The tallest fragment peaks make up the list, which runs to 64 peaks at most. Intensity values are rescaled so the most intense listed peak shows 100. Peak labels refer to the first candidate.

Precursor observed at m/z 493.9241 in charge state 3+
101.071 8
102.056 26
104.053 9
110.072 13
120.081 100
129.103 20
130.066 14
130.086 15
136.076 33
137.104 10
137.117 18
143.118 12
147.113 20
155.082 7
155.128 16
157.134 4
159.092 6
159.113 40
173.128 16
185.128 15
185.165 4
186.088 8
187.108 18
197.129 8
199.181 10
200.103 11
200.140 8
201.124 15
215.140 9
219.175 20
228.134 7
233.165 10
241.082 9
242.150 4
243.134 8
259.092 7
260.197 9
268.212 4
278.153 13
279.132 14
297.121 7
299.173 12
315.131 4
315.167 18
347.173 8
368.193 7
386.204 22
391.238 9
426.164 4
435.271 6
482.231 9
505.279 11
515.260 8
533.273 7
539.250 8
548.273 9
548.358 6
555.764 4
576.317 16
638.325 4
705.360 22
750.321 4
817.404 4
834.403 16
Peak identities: 101.071 (imm Q), 102.056 (imm E), 104.053 (imm M), 120.081 (imm F), 129.103 (y1-H2O), 130.086 (y1-NH3), 147.113 (y1), 159.113 (a2), 186.088 (internal-AN), 187.108 (b2), 200.103 (internal-QA), 200.140 (internal-VQ-CO), 215.140 (internal-LE-CO), 228.134 (internal-VQ), 241.082 (internal-EE-H2O), 243.134 (internal-LE), 259.092 (internal-EE), 278.153 (y2), 297.121 (internal-EAN-H2O), 299.173 (internal-VQA), 315.131 (internal-EAN), 315.167 (b3), 347.173 (internal-QAF), 368.193 (b4-H2O), 386.204 (b4), 391.238 (y3), 505.279 (y4), 515.260 (b5-H2O), 533.273 (b5), 576.317 (y5), 638.325 (y11-H2O²⁺), 705.360 (y6), 834.403 (y7)
Shortlist:
  SVQAFLEEANLMK (confident)
PTMs: none
Elemental formula: C65H106N16O21S
Theoretical neutral mass: 1478.7439 Da
Precursor error: +4.4 ppm
Source protein: Tyrosine-protein kinase Lyn (LYN, P07948)
Residues: 283-295
Species: Homo sapiens
Residues whose order the peaks leave open: S1-V2

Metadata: This one is from Homo sapiens. The spectra were recorded with HCD fragmentation.